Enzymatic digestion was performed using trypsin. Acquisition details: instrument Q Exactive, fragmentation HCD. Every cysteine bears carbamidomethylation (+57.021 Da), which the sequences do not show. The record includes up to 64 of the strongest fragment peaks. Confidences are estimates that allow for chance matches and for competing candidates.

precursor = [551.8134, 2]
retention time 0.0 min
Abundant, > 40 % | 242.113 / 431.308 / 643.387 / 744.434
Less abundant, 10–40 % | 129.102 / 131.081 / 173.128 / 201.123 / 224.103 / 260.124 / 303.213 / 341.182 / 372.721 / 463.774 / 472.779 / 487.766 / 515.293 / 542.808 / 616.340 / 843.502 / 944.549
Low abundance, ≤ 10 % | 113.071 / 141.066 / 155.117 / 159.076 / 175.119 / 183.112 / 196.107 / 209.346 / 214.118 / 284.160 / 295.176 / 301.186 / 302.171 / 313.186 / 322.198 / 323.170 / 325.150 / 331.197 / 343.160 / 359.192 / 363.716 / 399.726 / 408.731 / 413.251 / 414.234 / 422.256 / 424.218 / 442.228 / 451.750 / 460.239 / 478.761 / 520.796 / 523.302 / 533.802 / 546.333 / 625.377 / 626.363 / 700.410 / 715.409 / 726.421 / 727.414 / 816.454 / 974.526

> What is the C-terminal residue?
K, lysine.

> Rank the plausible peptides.
GTTVTPDKRK
ID confidence: 99%

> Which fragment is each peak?
- y2, 303.213
- y3, 431.308
- y4, 546.333
- y5, 643.387
- y5++, 322.198
- y6, 744.434
- y6++, 372.721
- y7, 843.502
- y7++, 422.256
- y8, 944.549
- y8++, 472.779
- y9++, 523.302
- b2, 159.076
- b3, 260.124
- b4, 359.192
- b5, 460.239
- b9++, 478.761
- y1-H2O, 129.102
- y5-H2O, 625.377
- y5-NH3, 626.363
- y6-H2O, 726.421
- y6-NH3, 727.414
- y6-H2O++, 363.716
- y7-H2O++, 413.251
- y8-H2O++, 463.774
- b2-H2O, 141.066
- b3-H2O, 242.113
- b4-H2O, 341.182
- b5-H2O, 442.228
- a2, 131.081
- a4, 331.197
- precursor-H2O++, 542.808
- int(TV-CO), 173.128
- int(TV-H2O), 183.112
- int(TV), 201.123
- int(TTV-H2O), 284.160
- int(TTV), 302.171